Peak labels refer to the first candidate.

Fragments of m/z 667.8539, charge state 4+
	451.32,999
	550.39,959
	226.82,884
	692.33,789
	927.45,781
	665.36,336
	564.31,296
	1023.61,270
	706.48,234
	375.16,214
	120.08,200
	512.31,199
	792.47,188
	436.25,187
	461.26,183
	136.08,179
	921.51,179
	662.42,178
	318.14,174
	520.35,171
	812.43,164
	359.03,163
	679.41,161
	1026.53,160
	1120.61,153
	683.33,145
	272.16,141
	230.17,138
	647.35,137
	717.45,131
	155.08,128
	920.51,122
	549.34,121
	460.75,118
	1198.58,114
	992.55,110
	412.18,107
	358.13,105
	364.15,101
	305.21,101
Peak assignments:
- y1+ +K(+304.21), 451.32
- y2+ +V, 550.39
- y4+ +GV, 706.48
- y7+ +PGY, 1023.61
- y7++, 512.31
- b1+ +(+304.21)-M, 436.25
- b2+ +Q, 564.31
- b3+ +T, 665.36
- b4+ +F, 812.43
- b5+ +D, 927.45
- b6+ +V, 1026.53
- b8+ +GD, 1198.58
- b3-H2O+, 647.35
- internal PG, 155.08
- internal YPG, 318.14
- internal GDNA, 358.13
- internal TFD, 364.15
- internal PGYG, 375.16
- imm F, 120.08
- imm Y, 136.08
- tag ion, 305.21
Match: (+304.21)-MQTFDVGDNAVYPGYGVVK(+304.21)
Assignment confidence: 99%
Formula: C109[13C]14H188N24[15N]4O35S | Precursor mass error: +0.0 ppm | Explained intensity: 59% | Backbone bonds with an ion: 11 of 18 | Protein: Putative CarD-like transcriptional regulator (Bd2320, Q6MKR5) | Residues: 1-19 | Measured neutral mass: 2667.386 Da | Order not fixed by the main ion series: G7-D8, N9-Y12, P13-Y15, G16-V17

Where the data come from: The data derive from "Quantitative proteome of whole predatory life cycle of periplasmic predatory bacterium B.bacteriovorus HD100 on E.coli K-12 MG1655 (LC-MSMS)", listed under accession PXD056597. In terms of species, the sample is from Bdellovibrio bacteriovorus HD100. Sample conditions: strain: HD100 and K-12 MG1655; material: cell pellet; genotype: wild type; medium: Ca/HEPES buffer. Digest: trypsin. Measured on Orbitrap Fusion Lumos.